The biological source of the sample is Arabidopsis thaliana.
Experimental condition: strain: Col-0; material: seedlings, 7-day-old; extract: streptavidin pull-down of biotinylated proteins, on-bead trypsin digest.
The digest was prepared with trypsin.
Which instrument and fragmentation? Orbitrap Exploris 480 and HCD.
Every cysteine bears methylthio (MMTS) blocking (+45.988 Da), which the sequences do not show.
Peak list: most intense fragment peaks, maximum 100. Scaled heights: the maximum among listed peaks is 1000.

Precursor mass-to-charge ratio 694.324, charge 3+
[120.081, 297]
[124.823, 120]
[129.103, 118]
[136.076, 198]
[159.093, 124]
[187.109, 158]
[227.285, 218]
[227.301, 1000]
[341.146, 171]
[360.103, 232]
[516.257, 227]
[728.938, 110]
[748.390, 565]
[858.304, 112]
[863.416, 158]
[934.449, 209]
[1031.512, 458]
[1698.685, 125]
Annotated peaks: [(748.390, "y6"), (863.416, "y7"), (934.449, "y8"), (1031.512, "y9"), (516.257, "y9++"), (360.103, "b3"), (129.103, "y1-H2O"), (120.081, "Imm-F"), (136.076, "Imm-Y")]
Candidates:
  DDEISYIDVPADPLEFDK [0.90]
Mods: none
Formula: C93H137N19O35
Explained intensity: 54%
Cleavages seen: 5 of 17
Order not fixed by the main ion series: D1-E3, I4-V9, P13-K18